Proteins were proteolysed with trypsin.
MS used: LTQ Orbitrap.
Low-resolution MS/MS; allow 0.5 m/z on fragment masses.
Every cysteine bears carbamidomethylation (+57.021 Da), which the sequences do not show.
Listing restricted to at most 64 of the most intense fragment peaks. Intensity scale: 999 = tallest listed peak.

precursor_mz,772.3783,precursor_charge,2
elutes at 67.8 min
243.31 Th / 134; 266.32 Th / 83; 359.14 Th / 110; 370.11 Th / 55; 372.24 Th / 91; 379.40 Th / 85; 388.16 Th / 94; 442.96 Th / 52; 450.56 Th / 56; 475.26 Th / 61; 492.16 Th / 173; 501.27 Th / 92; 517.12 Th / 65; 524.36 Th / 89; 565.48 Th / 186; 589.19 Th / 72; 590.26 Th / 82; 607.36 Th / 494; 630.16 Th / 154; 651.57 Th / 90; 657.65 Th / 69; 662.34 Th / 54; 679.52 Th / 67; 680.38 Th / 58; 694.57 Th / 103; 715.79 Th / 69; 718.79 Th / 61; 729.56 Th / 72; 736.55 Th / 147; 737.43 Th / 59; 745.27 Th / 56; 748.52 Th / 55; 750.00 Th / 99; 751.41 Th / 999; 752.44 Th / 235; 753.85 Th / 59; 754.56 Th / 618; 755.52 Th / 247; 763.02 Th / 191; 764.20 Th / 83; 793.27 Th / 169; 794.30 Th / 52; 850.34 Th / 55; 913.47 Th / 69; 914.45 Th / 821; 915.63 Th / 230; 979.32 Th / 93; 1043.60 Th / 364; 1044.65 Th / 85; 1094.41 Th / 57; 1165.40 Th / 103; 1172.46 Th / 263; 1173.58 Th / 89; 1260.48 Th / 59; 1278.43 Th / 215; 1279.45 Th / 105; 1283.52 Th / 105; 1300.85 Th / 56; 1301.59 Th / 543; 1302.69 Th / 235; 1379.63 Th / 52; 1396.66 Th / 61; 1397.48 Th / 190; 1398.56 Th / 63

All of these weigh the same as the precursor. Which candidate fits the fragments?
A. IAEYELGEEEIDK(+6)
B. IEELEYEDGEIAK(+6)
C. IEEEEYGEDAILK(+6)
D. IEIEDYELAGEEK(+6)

C, peptide IEEEEYGEDAILK(+6). Ion matches (b and y): 2 for A, 6 for B, 22 for C and 5 for D.

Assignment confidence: very high, 99%
Fragment ions: y7 751.41 | y8 914.45 | y11 1301.59 | y9 1043.60 | y10 1172.46 | y11 M+1 1302.69 | y7 M+1 752.44 | y8 M+1 915.63 | b11 1278.43 | y5 565.48 | b6 793.27 | b5 630.16 | b2 243.31 | b11 M+1 1279.45 | y11-H2O 1283.52 | y6 694.57 | b10 1165.40 | b8 979.32 | b4 501.27 | b3 372.24 | y11++ 651.57 | y10 M+1 1173.58 | y9 M+1 1044.65 | y3 379.40 | y2 266.32 | y12++ 715.79 | b11-H2O 1260.48 | b9 1094.41 | b7 850.34 | b6 M+1 794.30